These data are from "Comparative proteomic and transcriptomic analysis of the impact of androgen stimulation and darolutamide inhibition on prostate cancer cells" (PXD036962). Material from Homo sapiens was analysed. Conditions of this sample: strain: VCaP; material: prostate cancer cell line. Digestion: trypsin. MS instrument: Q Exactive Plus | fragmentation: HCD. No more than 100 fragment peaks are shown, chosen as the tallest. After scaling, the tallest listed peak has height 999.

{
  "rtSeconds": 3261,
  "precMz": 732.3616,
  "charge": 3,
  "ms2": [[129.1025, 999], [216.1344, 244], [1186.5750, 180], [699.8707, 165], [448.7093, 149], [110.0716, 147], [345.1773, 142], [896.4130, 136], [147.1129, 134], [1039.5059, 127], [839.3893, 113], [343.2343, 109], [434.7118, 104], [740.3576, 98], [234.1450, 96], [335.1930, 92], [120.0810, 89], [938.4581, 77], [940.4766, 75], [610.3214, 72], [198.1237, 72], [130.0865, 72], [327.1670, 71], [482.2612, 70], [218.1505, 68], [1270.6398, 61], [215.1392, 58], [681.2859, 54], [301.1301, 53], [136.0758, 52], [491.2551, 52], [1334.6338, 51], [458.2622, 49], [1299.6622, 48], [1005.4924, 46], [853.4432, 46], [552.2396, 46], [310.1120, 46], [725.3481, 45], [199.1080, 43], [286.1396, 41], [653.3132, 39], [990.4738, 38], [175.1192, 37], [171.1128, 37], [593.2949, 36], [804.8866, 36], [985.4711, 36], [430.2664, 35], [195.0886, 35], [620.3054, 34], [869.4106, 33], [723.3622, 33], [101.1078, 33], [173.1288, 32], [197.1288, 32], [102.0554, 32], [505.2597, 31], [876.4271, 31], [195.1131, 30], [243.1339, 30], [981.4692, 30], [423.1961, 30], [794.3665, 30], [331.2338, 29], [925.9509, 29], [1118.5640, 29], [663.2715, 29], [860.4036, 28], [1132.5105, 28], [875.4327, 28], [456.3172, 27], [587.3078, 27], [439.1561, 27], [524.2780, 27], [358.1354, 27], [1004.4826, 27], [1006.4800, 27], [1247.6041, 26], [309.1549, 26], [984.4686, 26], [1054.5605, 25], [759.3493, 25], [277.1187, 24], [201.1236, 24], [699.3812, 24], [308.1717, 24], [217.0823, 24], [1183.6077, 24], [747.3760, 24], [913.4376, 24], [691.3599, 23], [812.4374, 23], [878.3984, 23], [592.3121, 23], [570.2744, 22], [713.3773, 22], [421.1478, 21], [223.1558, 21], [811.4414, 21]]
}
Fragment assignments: 147.1129 = y1, 234.1450 = y2, 335.1930 = y3, 482.2612 = y4, 610.3214 = y5, 725.3481 = y6, 839.3893 = y7, 938.4581 = y8, 1039.5059 = y9, 1186.5750 = y10, 1299.6622 = y11, 747.3760 = y13²⁺, 804.8866 = y14²⁺, 869.4106 = y15²⁺, 925.9509 = y16²⁺, 990.4738 = y17²⁺, 216.1344 = b2, 345.1773 = b3, 458.2622 = b4, 587.3078 = b5, 759.3493 = b7, 896.4130 = b8, 448.7093 = b8²⁺, 981.4692 = b17²⁺, 129.1025 = y1-H2O, 130.0865 = y1-NH3, 592.3121 = y5-H2O, 593.2949 = y5-NH3, 860.4036 = y15-H2O²⁺, 198.1237 = b2-H2O, 199.1080 = b2-NH3, 327.1670 = b3-H2O, 570.2744 = b5-NH3, 878.3984 = b8-H2O, 620.3054 = b11-H2O²⁺, 430.2664 = a4, 173.1288 = TV-CO internal, 195.0886 = GH internal, 201.1236 = TV internal, 215.1392 = EI-CO internal, 243.1339 = EI internal, 308.1717 = GHI internal, 358.1354 = NDQ internal, 423.1961 = N(+0.98)GHI internal, 439.1561 = EN(+0.98)GH internal, 101.1078 = Imm-K, 102.0554 = Imm-E, 110.0716 = Imm-H, 120.0810 = Imm-F
Leading candidate: SKEIEN(+0.98)GHIFTVNDQFTSK
Est. probability: 98%
Runners-up: -
PTMs: deamidation on N6; Formula: C96H147N25O34; Monoisotopic mass: 2194.0542 Da; Mass error: +4.0 ppm; Matched intensity: 66%; Bonds covered: 17 of 18; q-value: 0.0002; Protein match: Cullin-3 (CUL3, Q13618); Position in protein: 650-668; Taxon: Homo sapiens; Observed mass: 2194.063 Da; Order taken from the database: S1-K2